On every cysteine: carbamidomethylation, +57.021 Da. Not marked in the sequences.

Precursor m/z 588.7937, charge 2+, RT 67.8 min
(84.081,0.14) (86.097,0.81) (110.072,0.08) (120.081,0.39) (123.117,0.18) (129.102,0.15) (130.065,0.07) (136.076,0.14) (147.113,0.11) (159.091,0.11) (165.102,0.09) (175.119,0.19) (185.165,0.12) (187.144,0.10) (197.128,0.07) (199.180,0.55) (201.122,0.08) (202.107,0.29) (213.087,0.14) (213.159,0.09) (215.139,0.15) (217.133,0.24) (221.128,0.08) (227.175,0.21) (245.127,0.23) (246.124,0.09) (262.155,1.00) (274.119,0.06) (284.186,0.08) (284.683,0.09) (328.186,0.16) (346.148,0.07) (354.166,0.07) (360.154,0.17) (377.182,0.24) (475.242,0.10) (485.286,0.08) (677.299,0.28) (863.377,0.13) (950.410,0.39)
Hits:
- LLSWSDNWR (confidence 99%)
Molecular formula: C54H77N15O15 | Calculated monoisotopic mass: 1175.5724 Da | Matched intensity: 35% | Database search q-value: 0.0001 | Protein match: 5'(3')-deoxyribonucleotidase, cytosolic type (Nt5c, Q9JM14) | Location: 182-190 | Residues whose order the peaks leave open: S5-D6, N7-W8
Explained peaks: 86.097 = imm L/I | 199.180 = a2 | 950.410 = y7 | 677.299 = y5 | 227.175 = b2 | 175.119 = y1 | 863.377 = y6 | 159.091 = imm W | 475.242 = y3

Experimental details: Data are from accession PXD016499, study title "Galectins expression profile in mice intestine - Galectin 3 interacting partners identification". This one is from Mus musculus. Conditions of this sample: strain: C57BL/6; material: jejunum enterocytes. Cleavage enzyme: trypsin. These are HCD spectra.